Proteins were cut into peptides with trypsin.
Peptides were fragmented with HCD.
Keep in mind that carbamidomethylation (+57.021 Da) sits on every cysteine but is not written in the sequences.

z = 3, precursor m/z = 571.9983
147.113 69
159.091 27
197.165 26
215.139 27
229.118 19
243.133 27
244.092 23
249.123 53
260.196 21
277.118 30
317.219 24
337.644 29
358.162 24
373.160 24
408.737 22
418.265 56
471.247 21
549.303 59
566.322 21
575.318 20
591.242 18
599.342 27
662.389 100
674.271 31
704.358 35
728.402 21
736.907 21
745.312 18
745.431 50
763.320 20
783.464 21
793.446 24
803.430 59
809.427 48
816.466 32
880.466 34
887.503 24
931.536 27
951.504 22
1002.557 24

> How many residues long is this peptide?
Number of residues: 14.

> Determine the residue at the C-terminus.
Lysine, i.e. K.

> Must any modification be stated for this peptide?
Modifications to report: none.

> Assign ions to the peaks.
y1 +K	147.113
y2 +I	260.196
y4 +EW	575.318
y5 +E	704.358
y6 +V	803.430
y7 +K	931.536
y8 +A	1002.557
y12^2+	736.907
y13^2+ +I	793.446
b5	599.342
b7 +LA	783.464
y12-NH3^2+	728.402
precursor-NH3^3+	566.322
int. ELD	358.162
int. IELD	471.247
immonium W	159.091

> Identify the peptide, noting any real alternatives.
KIELDLAKVEEWIK
Conf.: near certain, 99%
Other contenders: n/a
Probable second peptide in the scan: FEDQATAAAM[Oxidation]LMTGIK (3+), giving b2 277.118, y3 317.219, y4 418.265, y5 549.303, b5 591.242, y6 662.389, y7 809.427, y8 880.466, y9 951.504